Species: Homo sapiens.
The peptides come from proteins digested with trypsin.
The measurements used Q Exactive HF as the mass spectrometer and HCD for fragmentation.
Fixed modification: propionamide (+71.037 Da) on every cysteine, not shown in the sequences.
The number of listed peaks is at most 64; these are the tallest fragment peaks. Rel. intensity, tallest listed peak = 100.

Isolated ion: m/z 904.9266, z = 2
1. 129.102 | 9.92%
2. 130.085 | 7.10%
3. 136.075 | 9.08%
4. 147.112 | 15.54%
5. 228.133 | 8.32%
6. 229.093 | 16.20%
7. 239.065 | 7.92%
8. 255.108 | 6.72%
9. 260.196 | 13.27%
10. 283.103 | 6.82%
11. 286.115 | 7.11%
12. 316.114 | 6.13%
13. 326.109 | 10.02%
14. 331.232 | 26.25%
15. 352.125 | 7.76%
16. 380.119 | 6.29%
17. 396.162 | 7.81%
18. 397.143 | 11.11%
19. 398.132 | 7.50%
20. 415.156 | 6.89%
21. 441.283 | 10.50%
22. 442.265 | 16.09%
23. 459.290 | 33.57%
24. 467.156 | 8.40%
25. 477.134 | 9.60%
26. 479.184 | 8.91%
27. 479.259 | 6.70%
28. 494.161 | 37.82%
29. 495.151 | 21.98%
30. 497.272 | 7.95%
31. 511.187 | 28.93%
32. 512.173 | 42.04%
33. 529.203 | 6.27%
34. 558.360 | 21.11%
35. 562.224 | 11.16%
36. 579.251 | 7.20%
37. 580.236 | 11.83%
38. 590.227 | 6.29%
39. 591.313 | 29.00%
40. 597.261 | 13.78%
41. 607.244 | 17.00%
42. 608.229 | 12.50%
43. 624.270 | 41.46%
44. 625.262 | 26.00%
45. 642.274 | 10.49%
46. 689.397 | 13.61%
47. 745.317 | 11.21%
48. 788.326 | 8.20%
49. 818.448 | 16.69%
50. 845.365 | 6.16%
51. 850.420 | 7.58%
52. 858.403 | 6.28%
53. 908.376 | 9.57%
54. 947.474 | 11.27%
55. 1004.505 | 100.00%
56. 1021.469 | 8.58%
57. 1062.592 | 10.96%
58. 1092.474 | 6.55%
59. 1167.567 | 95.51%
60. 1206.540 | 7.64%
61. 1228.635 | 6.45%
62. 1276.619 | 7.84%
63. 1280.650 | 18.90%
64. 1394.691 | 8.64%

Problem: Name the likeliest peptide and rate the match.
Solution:
1. EGGGNNLYGEEMVQALK, probability 99%

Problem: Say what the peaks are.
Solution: {"129.102": "y1-H2O", "130.085": "y1-NH3", "136.075": "Imm-Y", "147.112": "y1", "228.133": "internal NL", "229.093": "internal NN", "260.196": "y2", "283.103": "b4-H2O", "286.115": "internal GNN", "316.114": "internal GEE", "331.232": "y3", "397.143": "b5-H2O", "398.132": "b5-NH3", "415.156": "b5", "441.283": "y4-H2O", "442.265": "y4-NH3", "459.290": "y4", "511.187": "b6-H2O", "512.173": "b6-NH3", "529.203": "b6", "558.360": "y5", "624.270": "b7-H2O", "625.262": "b7-NH3", "642.274": "b7", "689.397": "y6", "788.326": "b8-NH3", "818.448": "y7", "947.474": "y8", "1004.505": "y9", "1167.567": "y10", "1280.650": "y11", "1394.691": "y12"}

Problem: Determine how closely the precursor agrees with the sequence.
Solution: Calc. m/z 904.9278, error -1.3 ppm.

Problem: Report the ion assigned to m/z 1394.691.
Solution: Ion y12 is the peak at m/z 1394.691: the last 12 residues (NLYGEEMVQALK), charge 1+.